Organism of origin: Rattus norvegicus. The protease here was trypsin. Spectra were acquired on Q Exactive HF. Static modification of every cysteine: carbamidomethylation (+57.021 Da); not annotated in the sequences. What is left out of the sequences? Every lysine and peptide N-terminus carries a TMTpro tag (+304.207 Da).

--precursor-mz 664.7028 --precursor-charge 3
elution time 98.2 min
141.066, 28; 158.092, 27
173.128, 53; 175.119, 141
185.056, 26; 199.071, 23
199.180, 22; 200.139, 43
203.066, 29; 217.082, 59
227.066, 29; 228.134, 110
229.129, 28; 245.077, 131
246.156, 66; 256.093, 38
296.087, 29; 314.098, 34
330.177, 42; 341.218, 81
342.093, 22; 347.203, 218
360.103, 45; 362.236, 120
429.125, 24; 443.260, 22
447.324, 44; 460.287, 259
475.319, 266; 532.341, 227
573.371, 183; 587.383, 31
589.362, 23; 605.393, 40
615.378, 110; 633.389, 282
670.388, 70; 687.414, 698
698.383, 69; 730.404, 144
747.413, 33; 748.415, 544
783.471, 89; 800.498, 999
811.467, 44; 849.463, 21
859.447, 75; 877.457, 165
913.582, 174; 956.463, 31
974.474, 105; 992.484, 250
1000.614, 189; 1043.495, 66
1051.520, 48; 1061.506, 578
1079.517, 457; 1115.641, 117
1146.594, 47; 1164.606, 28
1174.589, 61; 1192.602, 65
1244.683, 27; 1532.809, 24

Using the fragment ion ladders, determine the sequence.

The neutral mass calculated from the precursor m/z 664.7028 and charge 3+ is 1991.087 Da.

With water plus a proton (19.018) as the starting point, the y ladder from the C-terminus reads:
y1 175.119: +156.101 = R
y2 246.156: +71.037 = A
y3 347.203: +101.047 = T
y4 460.287: +113.084 = L/I
y5 573.371: +113.084 = L/I
y6 687.414: +114.043 = N
y7 800.498: +113.084 = L/I
y8 913.582: +113.084 = L/I
y9 1000.614: +87.032 = S
y10 1115.641: +115.027 = D
y11 1244.683: +129.042 = E
Mass difference, last y ion to MH+: 747.41 = a gap that this step does not resolve

b series, reading in from the N-terminus, initial value a proton (1.007):
b1 362.236: +361.229 = G with the terminal +304.21
b2 475.319: +113.083 = L/I
b3 532.341: +57.022 = G
b4 633.389: +101.048 = T
b5 748.415: +115.026 = D
b6 877.457: +129.042 = E
b7 992.484: +115.027 = D
b8 1079.517: +87.033 = S
b9 1192.602: +113.085 = L/I
b? 1532.809: +340.207 = a gap that this step does not resolve

The peptide GLGTDEDSILNLLTAR is the match, with a theoretical mass of 1991.086 Da. The steps do not tell L from I, so the letters chosen there are not shown by the ladders.

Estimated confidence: 99%
Fragment ions: 175.119 = y1; 246.156 = y2; 347.203 = y3; 460.287 = y4; 573.371 = y5; 687.414 = y6; 800.498 = y7; 913.582 = y8; 1000.614 = y9; 1115.641 = y10; 1244.683 = y11; 362.236 = b1; 475.319 = b2; 532.341 = b3; 633.389 = b4; 748.415 = b5; 877.457 = b6; 992.484 = b7; 1079.517 = b8; 1192.602 = b9; 1532.809 = b12; 158.092 = y1-NH3; 229.129 = y2-NH3; 330.177 = y3-NH3; 443.260 = y4-NH3; 670.388 = y6-NH3; 783.471 = y7-NH3; 615.378 = b4-H2O; 730.404 = b5-H2O; 859.447 = b6-H2O; 974.474 = b7-H2O; 1061.506 = b8-H2O; 1174.589 = b9-H2O; 447.324 = a2; 605.393 = a4; 849.463 = a6; 1051.520 = a8; 1164.606 = a9; 185.056 = int(DS-H2O); 199.071 = int(TD-H2O); 200.139 = int(LN-CO); 203.066 = int(DS); 217.082 = int(TD); 227.066 = int(DE-H2O); 228.134 = int(LN); 245.077 = int(DE); 341.218 = int(ILN); 342.093 = int(DED-H2O); 360.103 = int(DED)